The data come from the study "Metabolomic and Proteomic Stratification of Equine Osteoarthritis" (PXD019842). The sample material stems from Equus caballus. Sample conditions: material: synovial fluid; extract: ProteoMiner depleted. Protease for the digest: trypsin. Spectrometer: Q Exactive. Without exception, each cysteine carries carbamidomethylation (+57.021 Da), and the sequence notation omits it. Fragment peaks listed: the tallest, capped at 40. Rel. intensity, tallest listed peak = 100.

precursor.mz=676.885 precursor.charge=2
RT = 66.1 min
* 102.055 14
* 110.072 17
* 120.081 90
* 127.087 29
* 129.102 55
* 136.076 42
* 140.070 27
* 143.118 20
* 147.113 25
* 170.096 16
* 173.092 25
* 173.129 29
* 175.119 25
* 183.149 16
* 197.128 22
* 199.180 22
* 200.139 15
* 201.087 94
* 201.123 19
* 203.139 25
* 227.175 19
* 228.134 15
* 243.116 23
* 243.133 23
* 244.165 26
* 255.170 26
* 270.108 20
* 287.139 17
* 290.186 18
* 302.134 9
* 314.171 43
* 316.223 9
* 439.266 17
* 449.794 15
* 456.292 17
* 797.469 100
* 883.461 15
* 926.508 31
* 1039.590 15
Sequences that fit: {"AELLEPLMPAIR": 0.99}
Mods: none
Formula: C61H105N15O17S
Explained intensity: 35%
Bond coverage: 6 of 11
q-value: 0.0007
Taxon: Equus caballus
Assignments: [(102.06, "immonium E"), (173.09, "a2"), (175.12, "y1"), (201.09, "b2"), (314.17, "b3"), (439.27, "y4-NH3"), (456.29, "y4"), (797.47, "y7"), (926.51, "y8"), (1039.59, "y9")]